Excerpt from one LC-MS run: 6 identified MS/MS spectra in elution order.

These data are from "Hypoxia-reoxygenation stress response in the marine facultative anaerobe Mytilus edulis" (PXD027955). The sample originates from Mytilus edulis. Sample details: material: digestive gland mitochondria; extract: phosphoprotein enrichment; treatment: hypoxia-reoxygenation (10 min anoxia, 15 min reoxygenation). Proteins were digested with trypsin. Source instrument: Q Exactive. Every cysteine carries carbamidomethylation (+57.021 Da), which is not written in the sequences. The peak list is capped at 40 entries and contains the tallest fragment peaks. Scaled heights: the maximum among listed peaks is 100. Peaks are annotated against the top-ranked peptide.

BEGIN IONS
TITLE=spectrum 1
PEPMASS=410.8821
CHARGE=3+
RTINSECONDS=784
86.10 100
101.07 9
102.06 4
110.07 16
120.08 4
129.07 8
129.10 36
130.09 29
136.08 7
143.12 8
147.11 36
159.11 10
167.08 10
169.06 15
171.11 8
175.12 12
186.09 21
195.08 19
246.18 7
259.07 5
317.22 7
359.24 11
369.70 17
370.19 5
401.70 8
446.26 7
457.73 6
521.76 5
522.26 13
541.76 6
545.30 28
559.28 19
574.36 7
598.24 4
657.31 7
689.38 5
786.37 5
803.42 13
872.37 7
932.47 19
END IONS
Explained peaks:
86.10 → imm L/I
101.07 → imm Q
102.06 → imm E
129.10 → y1-18
130.09 → y1-17
143.12 → a2
147.11 → y1
159.11 → y3^2
171.11 → b2
186.09 → int. GQ
246.18 → y2
317.22 → y3
446.26 → y4
457.73 → y8-18^2
521.76 → y9-18^2
522.26 → y9-17^2
559.28 → y10^2
574.36 → y5
689.38 → y6
803.42 → y7
932.47 → y8
ID: LGQENDKEAVK (almost certain, 99%)
Bond coverage: 10 of 10
Observed mass: 1229.624 Da
Residues whose order the peaks leave open: none

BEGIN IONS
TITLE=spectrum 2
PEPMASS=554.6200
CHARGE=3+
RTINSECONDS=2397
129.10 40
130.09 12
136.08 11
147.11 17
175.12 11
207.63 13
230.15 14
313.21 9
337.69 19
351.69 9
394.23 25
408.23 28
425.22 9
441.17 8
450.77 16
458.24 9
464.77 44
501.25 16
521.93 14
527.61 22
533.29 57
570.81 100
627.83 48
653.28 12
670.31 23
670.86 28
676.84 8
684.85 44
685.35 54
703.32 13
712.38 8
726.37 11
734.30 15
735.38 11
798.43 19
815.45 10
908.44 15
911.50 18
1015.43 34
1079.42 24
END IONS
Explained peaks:
129.10 → y1-18
130.09 → y1-17
136.08 → imm Y
147.11 → y1
230.15 → y2-64
313.21 → b2
351.69 → b5^2
408.23 → b6^2
425.22 → b3-17
441.17 → int. PDNN
458.24 → y4-64
464.77 → b7^2
533.29 → precursor-64^3
570.81 → b9^2
627.83 → b10^2
670.31 → y6-64
684.85 → b11^2
798.43 → b6-17
815.45 → b6
911.50 → b7-17
ID: RREPYLLPDNNM(+15.99)K (almost certain, 99%)
Bond coverage: 8 of 12
Observed mass: 1660.838 Da
Residues whose order the peaks leave open: E3-Y5, P8-D9

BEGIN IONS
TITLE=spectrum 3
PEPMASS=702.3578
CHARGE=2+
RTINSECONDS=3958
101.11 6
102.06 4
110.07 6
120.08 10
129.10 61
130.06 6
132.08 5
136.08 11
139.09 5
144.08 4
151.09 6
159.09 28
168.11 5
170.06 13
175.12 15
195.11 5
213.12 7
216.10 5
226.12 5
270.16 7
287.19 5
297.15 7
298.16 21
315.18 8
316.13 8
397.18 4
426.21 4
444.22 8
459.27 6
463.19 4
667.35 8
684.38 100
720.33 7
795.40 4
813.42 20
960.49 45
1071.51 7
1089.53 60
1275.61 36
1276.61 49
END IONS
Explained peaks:
101.11 → a1
102.06 → imm E
120.08 → imm F
159.09 → imm W
175.12 → y1
226.12 → int. PQ
287.19 → a2
298.16 → b2-17
315.18 → b2
316.13 → int. WE
397.18 → int. PQGN
426.21 → b3-18
444.22 → b3
459.27 → y4
463.19 → int. WEF
667.35 → y6-17
684.38 → y6
720.33 → b5
813.42 → y7
960.49 → y8
1089.53 → y9
1275.61 → y10
1276.61 → y10+i
ID: KWEFEPQGNIR (almost certain, 99%)
Bond coverage: 7 of 10
Observed mass: 1402.701 Da
Residues whose order the peaks leave open: P6-Q7, G8-I10

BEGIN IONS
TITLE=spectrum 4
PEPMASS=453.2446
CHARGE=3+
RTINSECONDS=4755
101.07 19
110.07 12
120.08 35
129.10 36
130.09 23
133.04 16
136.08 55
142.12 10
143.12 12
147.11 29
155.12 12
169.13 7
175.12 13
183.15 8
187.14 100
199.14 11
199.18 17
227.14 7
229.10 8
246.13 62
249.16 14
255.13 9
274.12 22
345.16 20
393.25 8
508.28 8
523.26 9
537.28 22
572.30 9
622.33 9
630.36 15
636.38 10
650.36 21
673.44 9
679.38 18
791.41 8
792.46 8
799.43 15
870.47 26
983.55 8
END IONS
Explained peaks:
120.08 → imm F
129.10 → y1-18
130.09 → y1-17
133.04 → imm C(cam)
136.08 → imm Y
147.11 → y1
187.14 → a2
246.13 → y4-17^2
274.12 → int. IC
345.16 → int. CLA
393.25 → y3
508.28 → y4
572.30 → y9^2
636.38 → y5
799.43 → y6
870.47 → y7
983.55 → y8
ID: TICLAYKDFVK (almost certain, 99%)
Bond coverage: 8 of 10
Observed mass: 1356.712 Da
Residues whose order the peaks leave open: T1-I2, F9-V10

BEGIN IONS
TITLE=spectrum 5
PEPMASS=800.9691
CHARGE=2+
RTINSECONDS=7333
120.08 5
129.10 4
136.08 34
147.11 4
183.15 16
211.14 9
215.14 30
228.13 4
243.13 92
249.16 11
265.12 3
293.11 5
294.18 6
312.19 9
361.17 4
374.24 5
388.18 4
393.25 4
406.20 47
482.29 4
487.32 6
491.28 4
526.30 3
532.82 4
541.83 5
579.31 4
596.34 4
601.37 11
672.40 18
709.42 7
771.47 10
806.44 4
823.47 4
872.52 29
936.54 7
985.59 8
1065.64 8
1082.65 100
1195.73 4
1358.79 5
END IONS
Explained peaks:
129.10 → y1-18
136.08 → imm Y
147.11 → y1
183.15 → int. LP-28
211.14 → int. LP
215.14 → a2
228.13 → int. NL
243.13 → b2
265.12 → int. EY-28
293.11 → int. EY
294.18 → int. PIT-18
312.19 → int. PIT
374.24 → y3
388.18 → b3-18
406.20 → b3
482.29 → int. PITVA
487.32 → y4
532.82 → y10-18^2
541.83 → y10^2
596.34 → int. PITVAN
601.37 → y5
672.40 → y6
771.47 → y7
872.52 → y8
985.59 → y9
1065.64 → y10-17
1082.65 → y10
1195.73 → y11
1358.79 → y12
ID: LEYLPITVANLNLK (almost certain, 99%)
Bond coverage: 11 of 13
Observed mass: 1599.924 Da
Residues whose order the peaks leave open: L1-E2, N12-L13

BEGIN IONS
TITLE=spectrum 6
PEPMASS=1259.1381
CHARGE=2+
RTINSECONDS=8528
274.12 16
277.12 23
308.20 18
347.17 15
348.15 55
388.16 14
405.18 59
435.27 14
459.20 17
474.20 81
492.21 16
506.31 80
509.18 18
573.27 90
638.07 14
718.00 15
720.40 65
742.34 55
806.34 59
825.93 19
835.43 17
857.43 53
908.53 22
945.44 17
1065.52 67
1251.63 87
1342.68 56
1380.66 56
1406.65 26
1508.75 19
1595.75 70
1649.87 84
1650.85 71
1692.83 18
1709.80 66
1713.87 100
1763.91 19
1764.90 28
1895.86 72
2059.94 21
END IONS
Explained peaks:
277.12 → b2
308.20 → int. PPL
347.17 → y3
348.15 → b3
405.18 → b4
474.20 → b5-18
492.21 → b5
573.27 → b6-18
742.34 → y8-64
806.34 → y8
857.43 → y17^2
1713.87 → y17
1763.91 → y18-64
1764.90 → y18-64+i
ID: (+42.01)-AYAGSVVNPPLPYIGGIPGGM(+15.99)TDGR (highly likely, 90%)
Bond coverage: 7 of 24
Observed mass: 2516.262 Da
Residues whose order the peaks leave open: A1-Y2, V6-N8, P9-I17, P18-T22, D23-R25